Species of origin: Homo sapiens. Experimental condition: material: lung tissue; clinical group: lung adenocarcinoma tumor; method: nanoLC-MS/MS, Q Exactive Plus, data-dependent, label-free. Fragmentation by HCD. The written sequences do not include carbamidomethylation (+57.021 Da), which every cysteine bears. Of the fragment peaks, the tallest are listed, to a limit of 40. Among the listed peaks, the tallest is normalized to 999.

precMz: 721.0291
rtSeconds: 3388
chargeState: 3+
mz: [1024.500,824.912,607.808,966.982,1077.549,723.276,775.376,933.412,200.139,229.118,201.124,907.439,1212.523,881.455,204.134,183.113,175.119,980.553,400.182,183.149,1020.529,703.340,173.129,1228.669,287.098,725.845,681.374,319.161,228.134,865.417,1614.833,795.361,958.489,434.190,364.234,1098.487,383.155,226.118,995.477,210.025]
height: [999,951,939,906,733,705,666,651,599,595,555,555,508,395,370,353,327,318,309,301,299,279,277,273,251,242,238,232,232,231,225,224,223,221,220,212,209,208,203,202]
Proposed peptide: IDGNLVVRPYTPISSDDDKG
Chance of being right: 0.99
Runners-up: none
Chemical formula: C93H149N25O34; Matched intensity: 57%; Source protein: NADH-cytochrome b5 reductase 3 (CYB5R3, P00387); Location: 85-104; Organism: Homo sapiens; Order not fixed by the main ion series: G3-N4, R8-T11, P12-I13, S14-D16, K19-G20
Labelled peaks:
- 1024.500: y19²⁺
- 824.912: y15²⁺
- 966.982: y18²⁺
- 723.276: y7
- 775.376: y14²⁺
- 933.412: y9
- 200.139: int(NL-CO)
- 229.118: b2
- 201.124: a2
- 881.455: y16²⁺
- 204.134: y2
- 400.182: b4
- 1228.669: b11
- 287.098: int(DGN)
- 725.845: y13²⁺
- 319.161: y3
- 228.134: int(NL)
- 434.190: y4
- 383.155: b4-NH3